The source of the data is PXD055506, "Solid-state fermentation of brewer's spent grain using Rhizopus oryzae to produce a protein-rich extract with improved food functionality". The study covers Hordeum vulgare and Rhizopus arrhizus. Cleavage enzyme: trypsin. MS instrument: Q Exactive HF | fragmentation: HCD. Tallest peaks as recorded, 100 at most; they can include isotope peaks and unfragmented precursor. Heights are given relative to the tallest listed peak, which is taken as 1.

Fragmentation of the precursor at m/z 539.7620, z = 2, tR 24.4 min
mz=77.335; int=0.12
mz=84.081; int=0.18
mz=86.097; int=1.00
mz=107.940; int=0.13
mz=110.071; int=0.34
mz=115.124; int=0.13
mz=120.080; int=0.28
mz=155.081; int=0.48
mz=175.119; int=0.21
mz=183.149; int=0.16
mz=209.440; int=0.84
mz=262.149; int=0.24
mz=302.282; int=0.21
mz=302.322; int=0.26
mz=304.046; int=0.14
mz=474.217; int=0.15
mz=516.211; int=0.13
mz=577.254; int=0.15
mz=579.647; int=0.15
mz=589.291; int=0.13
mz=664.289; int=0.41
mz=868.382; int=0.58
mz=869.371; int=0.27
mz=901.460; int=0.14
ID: LPGFSADESR
Assignment confidence: 0.99
Also possible: none close
Modified residues: none
Calculated monoisotopic mass: 1077.5091 Da
Backbone bonds with an ion: 5 of 9
Measured neutral mass: 1077.509 Da
Order taken from the database: L1-P2, G3-F4, A6-E8
Peak labels: 86.097 imm. L/I | 120.080 imm. F | 155.081 int(PG) | 175.119 y1 | 183.149 a2 | 262.149 y2 | 474.217 y9-H2O++ | 577.254 y5 | 664.289 y6 | 868.382 y8